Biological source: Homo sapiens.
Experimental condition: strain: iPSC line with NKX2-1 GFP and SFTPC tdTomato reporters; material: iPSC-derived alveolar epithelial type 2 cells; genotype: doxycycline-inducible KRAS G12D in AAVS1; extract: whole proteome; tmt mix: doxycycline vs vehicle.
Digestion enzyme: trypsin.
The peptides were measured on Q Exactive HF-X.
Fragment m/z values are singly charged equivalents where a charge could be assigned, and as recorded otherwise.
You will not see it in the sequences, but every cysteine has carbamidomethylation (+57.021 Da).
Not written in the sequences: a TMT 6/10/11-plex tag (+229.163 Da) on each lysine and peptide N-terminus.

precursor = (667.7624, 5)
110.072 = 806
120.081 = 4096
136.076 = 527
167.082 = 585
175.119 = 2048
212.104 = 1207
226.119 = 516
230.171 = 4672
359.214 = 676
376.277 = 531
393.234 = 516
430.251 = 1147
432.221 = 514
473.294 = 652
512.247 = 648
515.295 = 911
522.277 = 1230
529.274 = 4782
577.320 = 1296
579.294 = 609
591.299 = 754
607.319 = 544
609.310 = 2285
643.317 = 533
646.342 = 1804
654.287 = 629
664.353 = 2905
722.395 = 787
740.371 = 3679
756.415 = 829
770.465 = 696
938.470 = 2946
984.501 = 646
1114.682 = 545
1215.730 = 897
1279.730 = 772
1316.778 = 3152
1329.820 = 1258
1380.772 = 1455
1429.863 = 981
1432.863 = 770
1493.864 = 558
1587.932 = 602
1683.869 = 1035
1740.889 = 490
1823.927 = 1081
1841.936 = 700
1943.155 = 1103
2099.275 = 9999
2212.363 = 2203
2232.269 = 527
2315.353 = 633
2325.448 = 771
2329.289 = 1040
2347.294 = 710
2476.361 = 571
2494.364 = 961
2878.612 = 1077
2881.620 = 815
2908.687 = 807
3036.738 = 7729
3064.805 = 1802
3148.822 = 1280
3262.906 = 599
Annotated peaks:
- y1 +R, 175.119
- y4 +TVM(ox), 522.277
- y5 +G, 579.294
- y9, 1279.730
- y10 +T, 1380.772
- y11 +I, 1493.864
- b1 +E, 359.214
- b2 +A, 430.251
- b3 +F, 577.320
- b4 +S, 664.353
- b9²⁺, 756.415
- b11 +GD, 1683.869
- b12 +G, 1740.889
- b13 +T, 1841.936
- y5-CH4SO, 515.295
- y8-CH4SO, 1114.682
- y9-CH4SO, 1215.730
- y10-CH4SO, 1316.778
- y11-CH4SO, 1429.863
- y13-CH4SO, 1587.932
- y17-CH4SO, 2232.269
- y18-CH4SO, 2347.294
- y19-CH4SO, 2494.364
- b4-H2O, 646.342
- b13-H2O, 1823.927
- imm(F), 120.081
- whole tag, 230.171
Possible sequences:
- EAFSLFDKDGDGTITTKELGTVM(ox)R (99%)
Modifications: oxidation on M23 | Precursor error: +0.6 ppm | Explained intensity: 39% | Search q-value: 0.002 | Protein: Calmodulin-1 (CALM1, P0DP23) | Protein's organism: Homo sapiens | Stretches of unproven order: L5-D9, G10-D11, T16-L19, T21-M23